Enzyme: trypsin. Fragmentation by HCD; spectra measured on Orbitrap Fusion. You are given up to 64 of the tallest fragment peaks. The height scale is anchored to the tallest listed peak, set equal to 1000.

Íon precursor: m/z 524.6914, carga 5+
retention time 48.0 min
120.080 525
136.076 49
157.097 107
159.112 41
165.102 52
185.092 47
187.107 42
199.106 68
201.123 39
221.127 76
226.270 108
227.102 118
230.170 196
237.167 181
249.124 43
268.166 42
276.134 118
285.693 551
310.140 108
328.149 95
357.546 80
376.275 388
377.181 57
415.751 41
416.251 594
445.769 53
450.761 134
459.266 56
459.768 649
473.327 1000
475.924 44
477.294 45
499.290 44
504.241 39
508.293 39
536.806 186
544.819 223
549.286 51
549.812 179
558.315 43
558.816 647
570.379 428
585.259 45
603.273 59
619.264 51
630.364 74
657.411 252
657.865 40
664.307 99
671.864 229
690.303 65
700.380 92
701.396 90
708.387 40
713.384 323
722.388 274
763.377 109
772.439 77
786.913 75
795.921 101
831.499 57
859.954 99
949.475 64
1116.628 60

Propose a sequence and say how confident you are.
[TMT6plex]-EK[TMT6plex]DSPTPETFQMLSPPK[TMT6plex]
Certainty: near certain
Not ruled out: none

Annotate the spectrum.
| m/z | ion |
|---|---|
| 473.327 | y2 |
| 459.768 | b4 2+ |
| 558.816 | b6 2+ |
| 416.251 | b3 2+ |
| 285.693 | y3 2+ |
| 120.080 | imm F |
| 570.379 | y3 |
| 376.275 | y1 |
| 713.384 | b9-H2O 2+ |
| 722.388 | b9 2+ |
| 657.411 | y4 |
| 671.864 | b8 2+ |
| 230.170 | whole tag |
| 237.167 | y2 2+ |
| 549.812 | b6-H2O 2+ |
| 450.761 | b4-H2O 2+ |
| 276.134 | int FQ |
| 227.102 | int PE |
| 310.140 | int TPE-H2O |
| 157.097 | int SP-CO |
| 795.921 | b10 2+ |
| 859.954 | b11 2+ |
| 328.149 | int TPE |
| 221.127 | int TF-CO |
| 786.913 | b10-H2O 2+ |
| 199.106 | int PT |
| 1116.628 | b6 |
| 603.273 | int PETFQ |
| 831.499 | b3 |
| 377.181 | int TFQ |
| 185.092 | int SP |
| 499.290 | b5-H2O 2+ |
| 249.124 | int TF |
| 508.293 | b5 2+ |
| 201.123 | int LS |